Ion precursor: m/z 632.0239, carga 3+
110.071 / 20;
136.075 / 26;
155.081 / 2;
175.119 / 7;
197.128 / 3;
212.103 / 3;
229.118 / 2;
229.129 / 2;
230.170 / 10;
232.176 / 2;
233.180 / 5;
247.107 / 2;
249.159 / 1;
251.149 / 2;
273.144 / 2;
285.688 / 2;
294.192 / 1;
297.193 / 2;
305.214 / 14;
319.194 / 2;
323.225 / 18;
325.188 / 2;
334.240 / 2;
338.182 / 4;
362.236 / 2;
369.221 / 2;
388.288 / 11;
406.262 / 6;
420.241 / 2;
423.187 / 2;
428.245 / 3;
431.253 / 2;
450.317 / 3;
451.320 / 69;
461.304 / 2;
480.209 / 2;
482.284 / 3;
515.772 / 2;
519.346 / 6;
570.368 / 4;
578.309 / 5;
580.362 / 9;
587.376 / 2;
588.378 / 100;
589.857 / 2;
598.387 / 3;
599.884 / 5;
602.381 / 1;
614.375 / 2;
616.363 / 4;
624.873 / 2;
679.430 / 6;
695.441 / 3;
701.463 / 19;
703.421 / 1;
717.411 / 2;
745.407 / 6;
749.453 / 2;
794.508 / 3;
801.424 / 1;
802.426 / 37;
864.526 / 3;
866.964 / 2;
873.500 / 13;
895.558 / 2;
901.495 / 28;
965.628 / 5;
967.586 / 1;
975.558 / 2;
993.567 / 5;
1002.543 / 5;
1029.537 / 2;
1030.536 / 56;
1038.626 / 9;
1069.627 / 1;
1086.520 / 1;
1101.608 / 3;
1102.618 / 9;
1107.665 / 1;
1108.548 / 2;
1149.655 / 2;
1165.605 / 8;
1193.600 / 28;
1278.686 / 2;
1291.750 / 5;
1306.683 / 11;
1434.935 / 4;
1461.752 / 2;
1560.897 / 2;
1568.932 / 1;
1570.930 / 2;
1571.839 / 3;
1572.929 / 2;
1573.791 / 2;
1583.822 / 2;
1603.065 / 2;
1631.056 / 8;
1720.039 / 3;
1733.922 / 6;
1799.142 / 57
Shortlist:
  [TMTpro]-Q[Ammonia-loss]ISEGVEYIHK[TMTpro], probability 0.70
  something else, probability 0.30
What each peak is: H immonium at 110.071 | Y immonium at 136.075 | int VE at 229.118 | int IH at 251.149 | tag ion at 305.214 | y1 at 451.320 | y2-H2O at 570.368 | y2 at 588.378 | b3 at 616.363 | y3 at 701.463 | a4 at 717.411 | b4 at 745.407 | b5 at 802.426 | y4 at 864.526 | a6 at 873.500 | b6 at 901.495 | y5-H2O at 975.558 | y5 at 993.567 | a7 at 1002.543 | b7 at 1030.536 | y7 at 1149.655 | a8 at 1165.605 | b8 at 1193.600 | a9 at 1278.686 | b9 at 1306.683

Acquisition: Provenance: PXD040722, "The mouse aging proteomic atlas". Sample species: Mus musculus. Sample details: strain: C57BL/6J; genotype: wild type; mixed in run: ages 6, 15, 24 and 30 months. Protein digestion was performed with trypsin. Source instrument: Orbitrap Fusion Lumos.